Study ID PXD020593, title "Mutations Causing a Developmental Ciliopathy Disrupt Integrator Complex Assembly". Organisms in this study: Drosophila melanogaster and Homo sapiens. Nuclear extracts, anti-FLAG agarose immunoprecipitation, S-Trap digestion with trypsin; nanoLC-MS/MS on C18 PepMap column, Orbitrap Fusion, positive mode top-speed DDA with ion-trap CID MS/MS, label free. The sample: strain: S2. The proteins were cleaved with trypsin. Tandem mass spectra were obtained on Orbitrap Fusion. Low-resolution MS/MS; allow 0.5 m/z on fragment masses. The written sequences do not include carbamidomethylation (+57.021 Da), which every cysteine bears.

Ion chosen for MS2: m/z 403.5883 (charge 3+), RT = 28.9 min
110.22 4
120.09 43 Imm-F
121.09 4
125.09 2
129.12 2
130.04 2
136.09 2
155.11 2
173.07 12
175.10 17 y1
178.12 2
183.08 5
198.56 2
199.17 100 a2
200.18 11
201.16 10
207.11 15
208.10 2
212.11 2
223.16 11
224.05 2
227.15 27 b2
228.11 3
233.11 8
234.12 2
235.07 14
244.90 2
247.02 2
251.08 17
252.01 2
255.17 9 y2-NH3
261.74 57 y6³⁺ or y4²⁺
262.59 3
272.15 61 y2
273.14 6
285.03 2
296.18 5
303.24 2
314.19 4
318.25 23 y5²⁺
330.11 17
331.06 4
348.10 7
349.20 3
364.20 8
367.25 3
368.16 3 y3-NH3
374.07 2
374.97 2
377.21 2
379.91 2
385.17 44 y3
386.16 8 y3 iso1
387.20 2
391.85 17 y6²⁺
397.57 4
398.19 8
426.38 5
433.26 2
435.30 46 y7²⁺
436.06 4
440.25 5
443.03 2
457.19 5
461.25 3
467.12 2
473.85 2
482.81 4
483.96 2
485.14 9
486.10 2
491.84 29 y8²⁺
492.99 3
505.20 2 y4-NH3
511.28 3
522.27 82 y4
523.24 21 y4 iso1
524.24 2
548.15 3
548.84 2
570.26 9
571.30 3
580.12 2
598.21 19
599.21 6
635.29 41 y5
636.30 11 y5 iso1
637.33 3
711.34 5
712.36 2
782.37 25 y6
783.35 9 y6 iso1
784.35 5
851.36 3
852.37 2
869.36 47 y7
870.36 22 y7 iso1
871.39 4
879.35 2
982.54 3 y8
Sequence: LLLSFLHIPR (secure)
Chemical formula: C59H97N15O12
Error: -0.9 ppm
Bonds covered: 8 of 9
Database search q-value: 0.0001
Protein: Negative elongation factor A (Nelf-A, Q86NP2)
Order taken from the database: none